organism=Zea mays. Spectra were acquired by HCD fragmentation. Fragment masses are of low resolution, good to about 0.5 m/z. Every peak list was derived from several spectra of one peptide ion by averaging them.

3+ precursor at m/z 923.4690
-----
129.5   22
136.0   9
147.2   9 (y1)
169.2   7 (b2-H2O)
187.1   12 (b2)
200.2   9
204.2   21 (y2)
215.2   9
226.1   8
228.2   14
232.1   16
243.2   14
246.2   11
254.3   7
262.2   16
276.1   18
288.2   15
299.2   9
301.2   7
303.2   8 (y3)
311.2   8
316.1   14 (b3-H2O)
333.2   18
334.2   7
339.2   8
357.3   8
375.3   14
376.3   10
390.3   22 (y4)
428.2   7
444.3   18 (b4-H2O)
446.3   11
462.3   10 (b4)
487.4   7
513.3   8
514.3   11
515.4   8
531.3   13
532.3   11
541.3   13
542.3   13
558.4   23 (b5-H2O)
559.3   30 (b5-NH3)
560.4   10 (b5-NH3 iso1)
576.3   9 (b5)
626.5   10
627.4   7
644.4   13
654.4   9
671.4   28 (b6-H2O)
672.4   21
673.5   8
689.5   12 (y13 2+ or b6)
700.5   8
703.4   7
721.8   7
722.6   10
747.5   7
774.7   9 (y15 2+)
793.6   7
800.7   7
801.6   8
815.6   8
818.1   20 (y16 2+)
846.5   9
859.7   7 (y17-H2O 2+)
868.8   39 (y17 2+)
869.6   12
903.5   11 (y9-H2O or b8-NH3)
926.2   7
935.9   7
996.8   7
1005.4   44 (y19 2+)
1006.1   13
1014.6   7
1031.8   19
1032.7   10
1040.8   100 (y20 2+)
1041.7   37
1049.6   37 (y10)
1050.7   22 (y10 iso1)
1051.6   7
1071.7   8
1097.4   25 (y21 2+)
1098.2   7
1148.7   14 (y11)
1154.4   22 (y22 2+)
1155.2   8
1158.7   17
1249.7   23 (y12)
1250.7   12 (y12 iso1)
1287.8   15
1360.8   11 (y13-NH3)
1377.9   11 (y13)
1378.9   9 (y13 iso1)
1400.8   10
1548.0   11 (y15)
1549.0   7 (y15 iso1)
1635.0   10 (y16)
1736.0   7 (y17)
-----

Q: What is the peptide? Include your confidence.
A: EGFQNIAC(+57.02)ITSGLQTVKPGTFESVGK (0.99)